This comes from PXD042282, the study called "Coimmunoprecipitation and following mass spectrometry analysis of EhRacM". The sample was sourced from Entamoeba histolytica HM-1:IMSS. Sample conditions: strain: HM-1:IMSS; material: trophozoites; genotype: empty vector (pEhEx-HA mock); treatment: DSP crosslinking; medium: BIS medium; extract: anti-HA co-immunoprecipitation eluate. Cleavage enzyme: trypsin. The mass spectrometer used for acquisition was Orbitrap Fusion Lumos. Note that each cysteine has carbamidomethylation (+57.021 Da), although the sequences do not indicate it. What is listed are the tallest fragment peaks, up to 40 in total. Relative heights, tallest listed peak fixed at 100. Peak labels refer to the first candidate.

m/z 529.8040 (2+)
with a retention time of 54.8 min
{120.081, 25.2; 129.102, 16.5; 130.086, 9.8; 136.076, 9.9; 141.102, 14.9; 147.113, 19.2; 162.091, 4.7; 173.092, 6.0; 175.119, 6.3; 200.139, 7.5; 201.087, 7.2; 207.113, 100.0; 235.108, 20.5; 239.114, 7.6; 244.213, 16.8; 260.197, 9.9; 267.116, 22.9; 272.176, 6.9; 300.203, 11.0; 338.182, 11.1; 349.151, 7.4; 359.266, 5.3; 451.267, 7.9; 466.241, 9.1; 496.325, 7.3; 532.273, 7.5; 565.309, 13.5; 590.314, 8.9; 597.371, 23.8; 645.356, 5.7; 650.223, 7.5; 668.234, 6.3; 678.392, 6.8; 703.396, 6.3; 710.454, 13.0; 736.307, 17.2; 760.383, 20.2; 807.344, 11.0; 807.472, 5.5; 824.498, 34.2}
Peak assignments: 147.11 y1 +K; 260.20 y2 +L; 359.27 y3 +V; 496.33 y4 +H; 597.37 y5 +T; 710.45 y6 +I; 824.50 y7 +N; 235.11 b2 +SF; 349.15 b3 +N; 129.10 y1-H2O; 130.09 y1-NH3; 807.47 y7-NH3; 207.11 a2; 239.11 internal TH; 338.18 internal THV; 451.27 internal ITHV; 466.24 internal NITH; 120.08 imm F
Putative IDs: {"SFNITHVLK": "99%"}
Mods: none | Mass error: +1.3 ppm | Cleavages seen: 7 of 8 | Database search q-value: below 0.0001 | Precursor neutral mass: 1057.593 Da | Order not fixed by the main ion series: S1-F2